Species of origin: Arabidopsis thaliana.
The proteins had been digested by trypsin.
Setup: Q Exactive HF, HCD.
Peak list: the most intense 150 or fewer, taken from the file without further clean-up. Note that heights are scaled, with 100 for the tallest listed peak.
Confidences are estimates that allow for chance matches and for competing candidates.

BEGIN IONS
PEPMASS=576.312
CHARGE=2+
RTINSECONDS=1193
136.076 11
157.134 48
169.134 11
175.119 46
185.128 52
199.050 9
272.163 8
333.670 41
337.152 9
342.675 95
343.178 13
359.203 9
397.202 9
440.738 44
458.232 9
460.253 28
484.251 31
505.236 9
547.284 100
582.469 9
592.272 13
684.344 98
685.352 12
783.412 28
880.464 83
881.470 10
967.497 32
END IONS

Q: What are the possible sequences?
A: ALSPVHSTPSR
How sure: 99%

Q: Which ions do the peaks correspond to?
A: 157.134 a2, 175.119 y1, 185.128 b2, 272.163 b3, 333.670 y6-H2O^2+, 342.675 y6^2+, 343.178 y6^2+ iso1, 359.203 y3, 440.738 y8^2+, 460.253 y4, 484.251 y9^2+, 547.284 y5, 684.344 y6, 685.352 y6 iso1, 783.412 y7, 880.464 y8, 881.470 y8 iso1, 967.497 y9

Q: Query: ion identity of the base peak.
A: m/z 547.284 is due to y5, that is, the last 5 residues (STPSR), charge 1+.

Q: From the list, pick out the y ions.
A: y1, y3, y4, y5, y6, y7, y8 and y9.